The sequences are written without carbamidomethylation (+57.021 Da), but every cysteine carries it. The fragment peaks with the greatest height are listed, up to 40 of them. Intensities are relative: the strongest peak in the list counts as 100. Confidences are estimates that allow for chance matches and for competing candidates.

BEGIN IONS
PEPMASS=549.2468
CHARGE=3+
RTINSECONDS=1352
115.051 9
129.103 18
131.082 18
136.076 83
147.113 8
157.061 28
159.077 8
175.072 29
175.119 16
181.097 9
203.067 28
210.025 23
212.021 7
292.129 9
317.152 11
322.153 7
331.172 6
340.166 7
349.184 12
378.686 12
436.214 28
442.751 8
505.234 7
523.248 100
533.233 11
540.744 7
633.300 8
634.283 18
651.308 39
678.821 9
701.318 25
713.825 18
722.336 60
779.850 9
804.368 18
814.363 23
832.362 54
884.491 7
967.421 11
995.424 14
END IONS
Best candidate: SDSSRPAMYQSSSSR - 99%
Modifications: none
Molecular formula: C64H104N22O27S
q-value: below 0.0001
Source protein: Uncharacterized protein (Esi_0037_0130, D8LLR8)
Residues: 32-46
Organism: Ectocarpus siliculosus
Observed mass: 1644.719 Da
Residues the ladder does not order: S4-R5, P6-A7
Fragment annotation: 175.119 is y(1) +R; 349.184 is y(3) +SS; 436.214 is y(4) +S; 523.248 is y(5) +S; 651.308 is y(6) +Q; 814.363 is y(7) +Y; 678.821 is y(12)++; 722.336 is y(13)++ +S; 779.850 is y(14)++ +D; 203.067 is b(2) +SD; 533.233 is b(5) +SSR; 701.318 is b(7) +PA; 832.362 is b(8) +M; 995.424 is b(9) +Y; 331.172 is y(3)-H2O; 505.234 is y(5)-H2O; 633.300 is y(6)-H2O; 634.283 is y(6)-NH3; 317.152 is y(6)-H2O++; 713.825 is y(13)-NH3++; 175.072 is a(2); 804.368 is a(8); 292.129 is internal-YQ; 136.076 is imm Y

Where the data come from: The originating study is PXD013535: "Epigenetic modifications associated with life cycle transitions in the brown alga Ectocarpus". The sample originates from Ectocarpus siliculosus. Conditions of this sample: strain: Ec32; material: histones from isolated nuclei; extract: acid-extracted histones, SDS-PAGE gel band, protease digest. Digested with trypsin. Recorded with HCD fragmentation (instrument: Q Exactive HF-X).